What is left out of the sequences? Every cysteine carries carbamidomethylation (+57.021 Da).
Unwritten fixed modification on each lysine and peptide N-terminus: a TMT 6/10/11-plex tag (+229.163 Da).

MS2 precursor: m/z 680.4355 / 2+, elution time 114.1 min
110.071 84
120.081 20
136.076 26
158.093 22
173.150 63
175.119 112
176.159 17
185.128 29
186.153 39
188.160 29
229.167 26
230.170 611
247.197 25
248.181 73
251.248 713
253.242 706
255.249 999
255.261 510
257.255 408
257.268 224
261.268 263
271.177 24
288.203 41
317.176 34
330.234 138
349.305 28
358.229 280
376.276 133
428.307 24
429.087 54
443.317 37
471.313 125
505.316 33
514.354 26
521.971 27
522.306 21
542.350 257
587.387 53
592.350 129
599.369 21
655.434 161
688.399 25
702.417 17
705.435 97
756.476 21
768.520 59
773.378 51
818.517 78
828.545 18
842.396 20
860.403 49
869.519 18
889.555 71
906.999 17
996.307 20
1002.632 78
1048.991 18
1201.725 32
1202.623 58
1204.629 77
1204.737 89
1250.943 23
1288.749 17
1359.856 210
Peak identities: 230.170 [cleaved tag], 330.234 [a1], 358.229 [b1], 376.276 [y1], 443.317 [a2], 471.313 [b2], 505.316 [y2], 514.354 [a3], 542.350 [b3], 592.350 [y3], 655.434 [b4], 705.435 [y4], 768.520 [b5], 818.517 [y5], 889.555 [y6], 1002.632 [y7], 1359.856 [precursor]
ID: QLALLSEK
Reliability: 99%
Error: +1.9 ppm
Intensity explained: 32%
Bond coverage: 7 of 7
Observed mass: 1358.856 Da

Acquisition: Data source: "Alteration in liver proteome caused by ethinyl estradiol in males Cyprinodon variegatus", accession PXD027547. The material is from Cyprinodon variegatus. The study asks how the synthetic estrogen ethinyl estradiol changes the liver proteome of adult male sheepshead minnow. Fish were exposed to 100 ng/L ethinyl estradiol or a DMSO solvent control for 7 days. Five pools per treatment, each of three fish, were labelled in one TMT10-plex set and split into 8 fractions. Experimental condition: run type: fraction series; material: liver; sex: male; TMT mix: 5 ethinyl estradiol 100 ng/L pools and 5 solvent control (DMSO) pools; time: 7 days exposure. Proteins were digested with trypsin. MS instrument: LTQ Orbitrap Elite.